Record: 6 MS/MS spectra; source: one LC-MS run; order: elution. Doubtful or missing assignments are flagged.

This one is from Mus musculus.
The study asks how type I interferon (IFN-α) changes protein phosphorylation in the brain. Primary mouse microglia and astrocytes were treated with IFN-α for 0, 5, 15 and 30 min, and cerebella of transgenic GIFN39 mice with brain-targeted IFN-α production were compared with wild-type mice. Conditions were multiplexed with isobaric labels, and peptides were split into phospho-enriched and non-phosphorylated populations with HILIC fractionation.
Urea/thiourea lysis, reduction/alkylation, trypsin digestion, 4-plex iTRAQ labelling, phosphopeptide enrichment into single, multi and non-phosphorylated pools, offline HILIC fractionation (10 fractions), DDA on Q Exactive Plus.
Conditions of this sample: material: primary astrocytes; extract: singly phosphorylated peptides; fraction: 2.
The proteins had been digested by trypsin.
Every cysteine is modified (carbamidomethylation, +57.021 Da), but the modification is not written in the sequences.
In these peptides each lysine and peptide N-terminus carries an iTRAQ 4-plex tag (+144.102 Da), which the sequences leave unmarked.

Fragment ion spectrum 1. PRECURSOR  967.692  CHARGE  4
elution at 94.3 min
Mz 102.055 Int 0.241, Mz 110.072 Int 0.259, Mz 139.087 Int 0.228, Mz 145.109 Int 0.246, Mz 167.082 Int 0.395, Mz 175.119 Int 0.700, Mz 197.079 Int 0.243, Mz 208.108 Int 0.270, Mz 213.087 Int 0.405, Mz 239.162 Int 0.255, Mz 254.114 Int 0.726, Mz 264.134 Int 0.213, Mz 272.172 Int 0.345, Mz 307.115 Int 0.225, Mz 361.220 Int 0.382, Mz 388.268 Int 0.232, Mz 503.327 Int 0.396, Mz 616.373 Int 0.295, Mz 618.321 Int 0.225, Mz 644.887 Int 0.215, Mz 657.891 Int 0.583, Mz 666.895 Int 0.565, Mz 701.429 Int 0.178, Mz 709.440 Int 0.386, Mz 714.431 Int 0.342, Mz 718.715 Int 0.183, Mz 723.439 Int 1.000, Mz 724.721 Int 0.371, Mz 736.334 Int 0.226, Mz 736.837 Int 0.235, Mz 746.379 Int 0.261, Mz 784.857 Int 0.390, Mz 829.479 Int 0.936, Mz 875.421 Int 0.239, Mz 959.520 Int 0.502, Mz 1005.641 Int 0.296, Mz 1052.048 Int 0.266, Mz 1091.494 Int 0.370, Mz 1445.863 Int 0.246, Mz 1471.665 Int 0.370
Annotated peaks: 175.119 = y_1; 361.220 = y_3; 618.321 = y_5; 746.379 = y_6; 875.421 = y_7; 1091.494 = y_9; 1005.641 = b_5; 503.327 = b_5^2; 616.373 = b_7^2; 666.895 = b_8^2; 1445.863 = b_9; 723.439 = b_9^2; 829.479 = b_11^2; 959.520 = b_13^2; 1471.665 = y_13-H3PO4; 736.334 = y_13-H3PO4^2; 784.857 = y_14-H3PO4^2; 657.891 = b_8-H2O^2; 714.431 = b_9-H2O^2; 213.087 = int PD; 102.055 = immonium E; 145.109 = intact tag; 736.837 = y_13-H3PO4^2 M+1
Matches:
1) KNTTKPETIPDMEDS[+79.9663]PPVS[+79.9663]DSEEQQESVR at M+2, firm

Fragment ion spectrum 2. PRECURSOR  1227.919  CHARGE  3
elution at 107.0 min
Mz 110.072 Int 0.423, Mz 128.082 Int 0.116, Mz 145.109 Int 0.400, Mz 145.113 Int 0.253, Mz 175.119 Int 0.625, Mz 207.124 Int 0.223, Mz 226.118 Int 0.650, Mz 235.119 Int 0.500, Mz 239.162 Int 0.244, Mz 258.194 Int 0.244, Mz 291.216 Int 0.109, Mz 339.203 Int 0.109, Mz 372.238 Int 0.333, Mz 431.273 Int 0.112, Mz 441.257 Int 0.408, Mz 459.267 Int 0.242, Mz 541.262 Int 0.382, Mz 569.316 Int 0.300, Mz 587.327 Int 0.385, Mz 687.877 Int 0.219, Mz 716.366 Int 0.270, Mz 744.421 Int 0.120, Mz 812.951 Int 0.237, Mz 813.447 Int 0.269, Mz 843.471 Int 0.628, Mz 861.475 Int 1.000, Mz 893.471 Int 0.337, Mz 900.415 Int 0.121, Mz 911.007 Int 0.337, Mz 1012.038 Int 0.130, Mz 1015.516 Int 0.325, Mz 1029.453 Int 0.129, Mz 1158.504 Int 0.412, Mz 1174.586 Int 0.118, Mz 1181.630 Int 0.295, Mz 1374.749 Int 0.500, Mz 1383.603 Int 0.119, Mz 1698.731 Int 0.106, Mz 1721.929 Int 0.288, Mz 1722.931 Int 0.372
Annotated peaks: 175.119 = y_1; 893.471 = y_15^2; 258.194 = b_1; 372.238 = b_2; 459.267 = b_3; 587.327 = b_4; 716.366 = b_5; 843.471 = y_8-CH4SO; 1015.516 = y_10-CH4SO; 1374.749 = y_12-CH4SO; 861.475 = y_15-CH4SO^2; 441.257 = b_3-H2O; 569.316 = b_4-H2O; 900.415 = b_7-H3PO4; 1029.453 = b_8-H3PO4; 1158.504 = b_9-H3PO4; 1383.603 = b_11-H3PO4; 1698.731 = b_14-H3PO4; 431.273 = a_3; 339.203 = int PQI; 541.262 = int PQISD; 110.072 = immonium H; 145.109 = intact tag
Matches:
1) LNSQES[+79.9663]DEEPQISDVPHISKGDM[+15.9949]AAQITTR at M+1, good

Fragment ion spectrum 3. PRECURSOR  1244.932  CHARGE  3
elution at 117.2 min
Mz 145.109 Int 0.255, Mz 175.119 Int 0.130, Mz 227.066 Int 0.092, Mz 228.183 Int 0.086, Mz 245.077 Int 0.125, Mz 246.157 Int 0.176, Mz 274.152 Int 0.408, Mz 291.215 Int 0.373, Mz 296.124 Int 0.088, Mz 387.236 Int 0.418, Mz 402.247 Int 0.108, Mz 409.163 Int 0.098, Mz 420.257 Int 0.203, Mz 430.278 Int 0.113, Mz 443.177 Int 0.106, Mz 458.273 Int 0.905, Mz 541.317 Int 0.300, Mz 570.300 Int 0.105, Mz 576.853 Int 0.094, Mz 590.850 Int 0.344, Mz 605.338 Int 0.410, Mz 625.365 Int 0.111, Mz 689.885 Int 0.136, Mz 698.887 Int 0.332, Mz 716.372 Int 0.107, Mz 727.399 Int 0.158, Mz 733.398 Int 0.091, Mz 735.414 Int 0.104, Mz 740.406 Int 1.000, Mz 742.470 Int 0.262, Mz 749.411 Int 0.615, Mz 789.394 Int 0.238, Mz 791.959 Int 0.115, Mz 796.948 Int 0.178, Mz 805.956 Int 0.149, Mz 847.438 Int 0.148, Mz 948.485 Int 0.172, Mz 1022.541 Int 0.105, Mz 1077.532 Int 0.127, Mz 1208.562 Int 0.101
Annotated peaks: 291.215 = y_1; 420.257 = y_2; 605.338 = y_4; 733.398 = y_5; 847.438 = y_6; 948.485 = y_7; 1077.532 = y_8; 1208.562 = y_9; 274.152 = b_1; 387.236 = b_2; 458.273 = b_3; 402.247 = y_2-H2O; 716.372 = y_5-NH3; 541.317 = b_8-H3PO4^2; 590.850 = b_9-H3PO4^2; 698.887 = b_11-H3PO4^2; 749.411 = b_12-H3PO4^2; 789.394 = b_12-H2O^2; 805.956 = b_13-H3PO4^2; 246.157 = a_1; 430.278 = a_3; 227.066 = int DE-H2O; 245.077 = int DE; 145.109 = intact tag
Matches:
1) ELAPQKGS[+79.9663]VSETIVIDDEEDMETNQGQEK at M+1, firm

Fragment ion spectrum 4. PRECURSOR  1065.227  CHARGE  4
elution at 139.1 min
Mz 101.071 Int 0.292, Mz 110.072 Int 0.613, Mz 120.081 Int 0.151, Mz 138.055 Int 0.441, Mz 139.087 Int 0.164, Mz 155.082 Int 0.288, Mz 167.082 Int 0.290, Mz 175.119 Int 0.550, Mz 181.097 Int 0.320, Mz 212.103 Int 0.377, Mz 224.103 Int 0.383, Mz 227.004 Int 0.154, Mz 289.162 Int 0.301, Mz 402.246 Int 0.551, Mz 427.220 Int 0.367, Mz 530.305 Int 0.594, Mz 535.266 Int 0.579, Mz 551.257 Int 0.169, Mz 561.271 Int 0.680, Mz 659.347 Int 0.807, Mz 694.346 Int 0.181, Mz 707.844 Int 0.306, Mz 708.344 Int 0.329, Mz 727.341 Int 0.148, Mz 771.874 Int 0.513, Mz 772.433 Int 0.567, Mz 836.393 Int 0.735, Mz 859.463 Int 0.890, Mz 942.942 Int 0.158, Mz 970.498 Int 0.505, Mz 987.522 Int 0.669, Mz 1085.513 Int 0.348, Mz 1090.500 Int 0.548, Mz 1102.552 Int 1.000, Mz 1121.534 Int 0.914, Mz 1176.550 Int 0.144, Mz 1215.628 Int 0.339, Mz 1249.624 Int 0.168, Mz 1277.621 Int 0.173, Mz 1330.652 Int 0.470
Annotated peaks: 175.119 = y_1; 289.162 = y_2; 402.246 = y_3; 530.305 = y_4; 659.347 = y_5; 772.433 = y_6; 859.463 = y_7; 987.522 = y_8; 1102.552 = y_9; 1215.628 = y_10; 1330.652 = y_11; 535.266 = b_3; 970.498 = y_8-NH3; 1085.513 = y_9-NH3; 155.082 = int PG; 212.103 = int PN; 427.220 = int PTLD; 101.071 = immonium Q; 110.072 = immonium H; 120.081 = immonium F
Matches:
1) FQDDRVTNGVHQEPNTGSS[+79.9663]PGS[+79.9663]PTLDIDQSIEQLNR at M+2, speculative
2) FQDDRVTNGVHQEPNTGS[+79.9663]S[+79.9663]PGSPTLDIDQSIEQLNR at M+2, speculative
3) FQDDRVT[+79.9663]N[+0.9840]GVHQEPNT[+79.9663]GSSPGSPTLDIDQSIEQLNR at M+1, speculative
4) FQDDRVT[+79.9663]NGVHQEPNTGSS[+79.9663]PGSPTLDIDQSIEQLNR at M+2, speculative

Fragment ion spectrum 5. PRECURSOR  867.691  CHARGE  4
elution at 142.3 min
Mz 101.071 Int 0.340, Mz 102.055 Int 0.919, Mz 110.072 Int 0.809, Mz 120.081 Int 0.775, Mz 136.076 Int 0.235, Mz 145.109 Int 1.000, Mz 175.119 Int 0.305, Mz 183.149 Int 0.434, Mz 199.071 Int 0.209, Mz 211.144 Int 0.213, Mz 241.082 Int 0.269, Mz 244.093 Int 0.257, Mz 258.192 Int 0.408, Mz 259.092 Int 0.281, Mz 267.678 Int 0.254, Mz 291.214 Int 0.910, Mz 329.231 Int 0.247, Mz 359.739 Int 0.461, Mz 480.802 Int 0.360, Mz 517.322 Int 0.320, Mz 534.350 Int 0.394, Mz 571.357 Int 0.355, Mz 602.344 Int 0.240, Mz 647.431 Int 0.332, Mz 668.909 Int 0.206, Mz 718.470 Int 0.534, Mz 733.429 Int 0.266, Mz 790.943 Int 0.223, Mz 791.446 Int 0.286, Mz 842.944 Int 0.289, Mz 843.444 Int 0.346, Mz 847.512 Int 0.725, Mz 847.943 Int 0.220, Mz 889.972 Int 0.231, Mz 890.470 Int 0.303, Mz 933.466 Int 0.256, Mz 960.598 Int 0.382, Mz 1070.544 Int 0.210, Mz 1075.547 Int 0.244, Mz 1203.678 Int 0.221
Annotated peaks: 291.214 = y_1; 534.350 = y_3; 267.678 = y_3^2; 647.431 = y_4; 718.470 = y_5; 359.739 = y_5^2; 847.512 = y_6; 960.598 = y_7; 480.802 = y_7^2; 1203.678 = y_9; 602.344 = y_9^2; 258.192 = b_1; 329.231 = b_2; 571.357 = b_4; 668.909 = b_11^2; 733.429 = b_12^2; 790.943 = b_13^2; 517.322 = y_3-NH3; 889.972 = b_15-H3PO4^2; 842.944 = prec-H3PO4^4; 183.149 = int PL-CO; 211.144 = int PL; 241.082 = int EE-H2O; 244.093 = int EN; 259.092 = int EE; 101.071 = immonium Q; 102.055 = immonium E; 145.109 = intact tag; 791.446 = b_13^2 M+1; 890.470 = b_15-H3PO4^2 M+1
Matches:
1) LALEARPLLSQEDS[+79.9663]EEEENELEALSRK at M+1, firm

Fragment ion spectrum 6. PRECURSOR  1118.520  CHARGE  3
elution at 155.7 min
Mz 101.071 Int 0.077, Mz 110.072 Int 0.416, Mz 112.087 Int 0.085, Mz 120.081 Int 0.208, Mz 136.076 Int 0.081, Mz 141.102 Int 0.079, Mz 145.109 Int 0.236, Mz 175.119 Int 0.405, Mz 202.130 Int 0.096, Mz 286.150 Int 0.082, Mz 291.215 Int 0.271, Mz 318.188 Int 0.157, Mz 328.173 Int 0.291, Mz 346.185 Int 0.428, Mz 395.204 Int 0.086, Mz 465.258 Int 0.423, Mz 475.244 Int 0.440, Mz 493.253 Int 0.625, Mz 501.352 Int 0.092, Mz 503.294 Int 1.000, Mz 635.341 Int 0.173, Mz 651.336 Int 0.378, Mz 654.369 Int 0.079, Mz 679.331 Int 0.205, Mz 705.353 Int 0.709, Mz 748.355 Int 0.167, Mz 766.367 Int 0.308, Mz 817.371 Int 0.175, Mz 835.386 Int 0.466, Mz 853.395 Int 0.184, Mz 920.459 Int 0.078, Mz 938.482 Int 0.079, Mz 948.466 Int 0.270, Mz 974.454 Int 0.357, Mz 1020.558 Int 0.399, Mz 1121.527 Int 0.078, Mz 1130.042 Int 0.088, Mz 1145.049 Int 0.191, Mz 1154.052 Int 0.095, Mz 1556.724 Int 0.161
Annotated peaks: 175.119 = y_1; 503.294 = y_4; 705.353 = y_6; 974.454 = y_9; 1121.527 = y_10; 202.130 = b_1; 346.185 = b_3; 493.253 = b_4; 679.331 = b_5; 766.367 = b_6; 853.395 = b_7; 286.150 = y_2-NH3; 1145.049 = y_22-H3PO4^2; 328.173 = b_3-H2O; 475.244 = b_4-H2O; 748.355 = b_6-H2O; 835.386 = b_7-H2O; 948.466 = b_8-H2O; 318.188 = a_3; 465.258 = a_4; 651.336 = a_5; 101.071 = immonium Q; 112.087 = immonium R-NH3; 120.081 = immonium F; 145.109 = intact tag
Matches:
1) GGSFWSSIPAS[+79.9663]PASRPSSFTFPGDSDSLQR at M+1, tentative
2) GGSFWSSIPASPAS[+79.9663]RPSSFTFPGDSDSLQR at M+1, speculative
3) GGSFWSSIPASPASRPSS[+79.9663]FTFPGDSDSLQR at M+1, speculative
4) GGSFWSSIPASPASRPSSFT[+79.9663]FPGDSDSLQR at M+1, speculative
Same sequence; the site is what is uncertain.